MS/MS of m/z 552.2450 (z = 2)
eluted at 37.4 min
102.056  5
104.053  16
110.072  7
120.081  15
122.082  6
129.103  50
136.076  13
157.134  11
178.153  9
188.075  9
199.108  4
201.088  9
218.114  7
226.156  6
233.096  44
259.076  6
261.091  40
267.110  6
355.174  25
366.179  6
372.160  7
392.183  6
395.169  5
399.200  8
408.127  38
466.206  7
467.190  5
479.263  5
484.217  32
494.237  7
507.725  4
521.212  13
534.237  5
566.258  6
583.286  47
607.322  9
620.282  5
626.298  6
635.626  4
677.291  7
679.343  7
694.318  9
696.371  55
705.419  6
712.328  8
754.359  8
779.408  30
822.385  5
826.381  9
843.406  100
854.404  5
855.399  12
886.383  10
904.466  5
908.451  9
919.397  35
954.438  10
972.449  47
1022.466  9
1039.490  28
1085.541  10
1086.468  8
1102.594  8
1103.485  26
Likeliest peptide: MEM[Oxidation]LVEHQA (99%)
Mods: oxidation on M3
Molecular formula: C45H74N12O16S2
Monoisotopic mass: 1102.4787 Da
Bonds covered: 8 of 8
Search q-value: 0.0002
From protein: 26S proteasome non-ATPase regulatory subunit 13 (PSMD13, Q9UNM6)
Protein positions: 363-371
Peak annotations:
102.056,immonium E
104.053,immonium M
110.072,immonium H
201.088,y2-NH3
218.114,y2
233.096,a2
261.091,b2
267.110,EH internal
355.174,y3
366.179,VEH internal
395.169,EHQ internal
408.127,b3
466.206,y4-H2O
467.190,y4-NH3
479.263,LVEH internal
484.217,y4
494.237,VEHQ internal
507.725,b8++
521.212,b4
566.258,y5-NH3
583.286,y5
620.282,b5
679.343,y6-NH3
696.371,y6
779.408,y7-CH4SO
822.385,b7-CH4SO
826.381,y7-NH3
843.406,y7
886.383,b7
908.451,y8-CH4SO
954.438,y8-H2O
972.449,y8
1103.485,p

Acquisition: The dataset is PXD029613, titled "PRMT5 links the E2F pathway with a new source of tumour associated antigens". Sample source (organism): Homo sapiens. Experimental condition: strain: HCT116; material: colon cancer cells. The peptides went into the measurement without being digested by a protease. Instrument = Orbitrap Fusion Lumos.